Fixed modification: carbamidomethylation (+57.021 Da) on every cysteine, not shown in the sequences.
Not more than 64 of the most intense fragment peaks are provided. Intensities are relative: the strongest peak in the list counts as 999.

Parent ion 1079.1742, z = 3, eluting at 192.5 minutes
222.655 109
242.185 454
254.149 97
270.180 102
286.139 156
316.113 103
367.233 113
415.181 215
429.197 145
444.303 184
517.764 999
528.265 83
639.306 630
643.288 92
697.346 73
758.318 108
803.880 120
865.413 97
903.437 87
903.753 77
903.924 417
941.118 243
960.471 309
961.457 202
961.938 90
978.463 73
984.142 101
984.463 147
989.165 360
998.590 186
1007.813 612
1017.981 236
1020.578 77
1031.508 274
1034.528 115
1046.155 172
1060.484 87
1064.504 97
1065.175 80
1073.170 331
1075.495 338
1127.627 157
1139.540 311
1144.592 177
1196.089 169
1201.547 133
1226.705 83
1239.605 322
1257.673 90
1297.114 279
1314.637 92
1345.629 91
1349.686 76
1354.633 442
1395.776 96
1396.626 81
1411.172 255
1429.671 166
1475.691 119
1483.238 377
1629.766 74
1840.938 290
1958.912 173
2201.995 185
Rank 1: VDAELDDSLKDIDAEITDQDGTTESDRLR
Certainty: 0.99
Alternatives: -
Modified residues: none
Formula: C131H215N37O58
Share of listed intensity explained: 69%
Observed mass: 3234.501 Da
Stretches of unproven order: A14-E15, I16-D18, Q19-D20, G21-D26, R27-R29
Ion assignments: 222.655 = y3^2+, 242.185 = internal LK, 286.139 = b3, 316.113 = internal DAE, 415.181 = b4, 429.197 = internal DAEL, 444.303 = y3, 517.764 = y9^2+, 528.265 = b5, 639.306 = y11^2+, 643.288 = b6, 758.318 = b7, 803.880 = y14^2+, 903.924 = y16^2+, 960.471 = y8-NH3, 1007.813 = y27^3+, 1017.981 = y18^2+, 1034.528 = y9, 1046.155 = y28^3+, 1073.170 = precursor-H2O^3+, 1075.495 = y19^2+, 1139.540 = y20^2+, 1196.089 = y21^2+, 1201.547 = b11, 1239.605 = y22^2+, 1297.114 = y23^2+, 1314.637 = b12, 1345.629 = y24-H2O^2+, 1354.633 = y24^2+, 1396.626 = b26^2+, 1411.172 = y25^2+, 1429.671 = b13, 1475.691 = y26^2+, 1629.766 = b15, 1958.912 = b18, 2201.995 = b20

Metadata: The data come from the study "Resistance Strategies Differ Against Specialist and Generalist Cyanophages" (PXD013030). Proteins were digested with trypsin. Measured on Q Exactive (HCD).